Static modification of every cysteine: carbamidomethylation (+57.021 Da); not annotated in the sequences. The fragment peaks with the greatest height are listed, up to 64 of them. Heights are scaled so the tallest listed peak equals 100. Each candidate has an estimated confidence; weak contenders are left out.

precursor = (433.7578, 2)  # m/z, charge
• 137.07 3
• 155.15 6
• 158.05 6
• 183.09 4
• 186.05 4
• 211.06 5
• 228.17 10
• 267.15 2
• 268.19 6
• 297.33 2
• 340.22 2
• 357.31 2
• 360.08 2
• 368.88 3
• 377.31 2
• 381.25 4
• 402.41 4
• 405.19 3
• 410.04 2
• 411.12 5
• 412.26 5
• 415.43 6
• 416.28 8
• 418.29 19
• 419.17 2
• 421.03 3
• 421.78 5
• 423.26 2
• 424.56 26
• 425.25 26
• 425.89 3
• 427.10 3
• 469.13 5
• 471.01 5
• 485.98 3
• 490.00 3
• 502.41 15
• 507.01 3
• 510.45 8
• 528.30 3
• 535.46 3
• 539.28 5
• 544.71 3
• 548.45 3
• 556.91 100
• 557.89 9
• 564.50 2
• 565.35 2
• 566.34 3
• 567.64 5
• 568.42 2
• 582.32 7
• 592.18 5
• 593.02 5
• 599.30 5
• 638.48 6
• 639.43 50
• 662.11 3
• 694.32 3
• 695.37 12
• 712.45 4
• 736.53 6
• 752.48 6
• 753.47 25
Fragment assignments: {"y1": 155.15, "b2-NH3": 211.06, "b2": 228.17, "y2": 268.19, "b3-NH3": 340.22, "b3": 357.31, "y3": 381.25, "prec-H2O++": 424.56, "y4": 510.45, "b5-NH3": 582.32, "b5": 599.30, "y5": 639.43, "b6-H2O": 694.32, "b6-NH3": 695.37, "b6": 712.45, "y6": 753.47}
Ranked matches:
1) LNEEIIK(+8) [0.99]
Mods: a heavy SILAC label on K7 | Theoretical neutral mass: 865.5000 Da | Intensity explained: 35% | Backbone bonds with an ion: 6 of 6

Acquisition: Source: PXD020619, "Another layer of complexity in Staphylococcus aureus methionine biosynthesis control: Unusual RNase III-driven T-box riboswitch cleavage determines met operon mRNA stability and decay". The specimen is from Staphylococcus aureus subsp. aureus str. Newman. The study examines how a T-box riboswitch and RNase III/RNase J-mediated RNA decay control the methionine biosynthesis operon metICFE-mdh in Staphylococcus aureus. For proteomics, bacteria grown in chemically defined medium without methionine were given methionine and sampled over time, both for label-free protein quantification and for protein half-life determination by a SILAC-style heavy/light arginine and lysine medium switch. The proteins had been digested by trypsin. MS/MS fragmentation: CID. Expect fragment mass errors of up to 0.5 m/z.